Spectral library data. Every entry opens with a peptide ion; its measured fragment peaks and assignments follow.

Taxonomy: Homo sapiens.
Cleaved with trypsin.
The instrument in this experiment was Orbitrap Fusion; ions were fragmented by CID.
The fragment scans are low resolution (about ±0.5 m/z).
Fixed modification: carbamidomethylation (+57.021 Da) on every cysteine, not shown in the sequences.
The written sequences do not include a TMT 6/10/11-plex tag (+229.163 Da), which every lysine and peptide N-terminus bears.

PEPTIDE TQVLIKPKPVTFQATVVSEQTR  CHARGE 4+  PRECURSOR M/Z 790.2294
533.3 11 y4
558.4 6 b3
571.6 34 b6++
589.2 7
598.4 14
617.4 6
620.4 18 y5
621.4 7 y5 isotope
632.1 19
671.7 22
672.5 7
681.1 25
686.8 8
704.2 6
714.4 19
719.4 39 y6
720.4 22 y6 isotope
723.9 100 b13+++
725.1 8
731.5 9
738.2 6
747.5 70 b14+++
748.4 12
758.2 6
760.2 7
766.1 9
766.9 18
768.0 7
769.3 7
770.8 11
771.7 16
772.6 9
775.2 57
776.0 10
779.8 9
781.1 20
781.8 11
808.3 37
809.2 7
814.3 21
818.4 20 y7
819.5 9 y7 isotope
847.3 16 b9++ or b17+++
867.9 6
870.1 11
876.5 10
919.5 24 y8
920.5 16 y8 isotope
925.4 7
947.8 6
977.3 11
989.6 8
990.6 20 y9
991.6 10 y9 isotope
995.5 19
996.5 9
1001.1 44
1001.9 41
1002.9 8
1009.4 25 y16++
1010.3 9
1021.0 10 b12++
1084.9 7 b13++
1118.7 6 y10
Chance of being right: 0.99